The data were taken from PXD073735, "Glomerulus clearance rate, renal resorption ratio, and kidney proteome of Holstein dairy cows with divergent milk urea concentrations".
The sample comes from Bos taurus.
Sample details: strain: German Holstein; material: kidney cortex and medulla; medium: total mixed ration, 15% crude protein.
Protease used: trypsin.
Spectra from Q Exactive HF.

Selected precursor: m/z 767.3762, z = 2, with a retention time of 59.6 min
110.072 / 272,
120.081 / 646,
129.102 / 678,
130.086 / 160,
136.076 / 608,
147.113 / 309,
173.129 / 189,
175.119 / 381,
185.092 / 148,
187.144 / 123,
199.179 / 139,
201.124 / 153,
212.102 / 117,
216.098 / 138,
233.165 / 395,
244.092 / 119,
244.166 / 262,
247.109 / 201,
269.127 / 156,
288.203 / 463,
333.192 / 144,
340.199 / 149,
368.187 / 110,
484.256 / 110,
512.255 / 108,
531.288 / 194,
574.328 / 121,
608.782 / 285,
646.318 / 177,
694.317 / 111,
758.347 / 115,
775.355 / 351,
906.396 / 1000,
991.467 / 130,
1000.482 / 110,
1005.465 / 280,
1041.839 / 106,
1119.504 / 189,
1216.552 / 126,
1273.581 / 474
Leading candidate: FLGPNVMEDQDLR [very likely]
Explained intensity: 54%
Bonds covered: 10 of 12
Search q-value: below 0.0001
Protein: Ankyrin repeat and SAM domain-containing protein 1A (ANKS1A, A0A3Q1MSQ6)
Taxon: Bos taurus
Precursor neutral mass: 1532.738 Da
What each peak is: 120.081 [imm. F]; 175.119 [y1]; 212.102 [internal PN]; 216.098 [internal DQ-CO]; 233.165 [a2]; 244.092 [internal DQ]; 288.203 [y2]; 512.255 [b5-NH3]; 531.288 [y4]; 608.782 [y10^2]; 646.318 [y5]; 775.355 [y6]; 906.396 [y7]; 1005.465 [y8]; 1119.504 [y9]; 1216.552 [y10]; 1273.581 [y11]